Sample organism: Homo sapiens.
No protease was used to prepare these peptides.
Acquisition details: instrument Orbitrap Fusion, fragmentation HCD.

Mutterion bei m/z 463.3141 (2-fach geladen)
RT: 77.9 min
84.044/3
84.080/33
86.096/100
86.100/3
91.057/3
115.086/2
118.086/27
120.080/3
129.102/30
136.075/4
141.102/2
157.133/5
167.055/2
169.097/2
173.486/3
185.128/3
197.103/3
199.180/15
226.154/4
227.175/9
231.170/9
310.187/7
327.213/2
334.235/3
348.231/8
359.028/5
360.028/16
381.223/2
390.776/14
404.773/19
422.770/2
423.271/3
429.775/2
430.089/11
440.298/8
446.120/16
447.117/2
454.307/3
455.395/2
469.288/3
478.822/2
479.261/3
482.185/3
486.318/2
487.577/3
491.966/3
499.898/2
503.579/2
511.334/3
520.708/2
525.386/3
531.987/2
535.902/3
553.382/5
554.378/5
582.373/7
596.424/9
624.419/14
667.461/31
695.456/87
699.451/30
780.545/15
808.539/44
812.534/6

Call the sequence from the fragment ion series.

The precursor's neutral mass is 924.614 Da, given m/z 463.3141 and charge 2+.

y ladder as read from the C-terminus, with water plus a proton (19.018) as the base:
y1 118.086: +99.068 = V
y2 231.170: +113.084 = L/I
y? 699.451: +468.281 = a gap, not read here
y? 812.534: +113.083 = L/I
Mass difference, last y ion to MH+: 113.09 = L/I

Series: b; read from: N-terminus; start: a proton (1.007):
b2 227.175: +226.168 = possibly L/I + L/I
b4 440.298: +213.123 = a gap (could be G + R, or N + V, in either order)
b5 553.382: +113.084 = L/I
b6 624.419: +71.037 = A
b7 695.456: +71.037 = A
b8 808.539: +113.083 = L/I
Gap between the last b ion and the whole peptide (MH+, less water): 99.07 = V

What the steps support is LL[gap 213.123]LAALV; they leave the rest open. L is written for L/I.

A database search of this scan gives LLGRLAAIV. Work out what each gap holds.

GR accounts for the 213.123 gap (calc. 213.123).
Whole peptide: calculated 924.612 Da, measured 924.614.

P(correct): 99%
Peak assignments: {"Imm-L/I": 86.096, "b(7)": 695.456, "b(8)": 808.539, "a(7)": 667.461, "y(7)": 699.451, "y(1)": 118.086, "b(8)++": 404.773, "a(8)": 780.545, "a(2)": 199.180, "b(6)": 624.419, "y(2)": 231.170, "b(2)": 227.175, "a(6)": 596.424, "b(4)": 440.298, "b(7)++": 348.231, "y(8)": 812.534, "internal LA-CO": 157.133, "b(5)": 553.382, "b(4)-NH3": 423.271, "internal LA": 185.128, "parent-H2O++": 454.307, "a(5)": 525.386, "internal LGR": 327.213}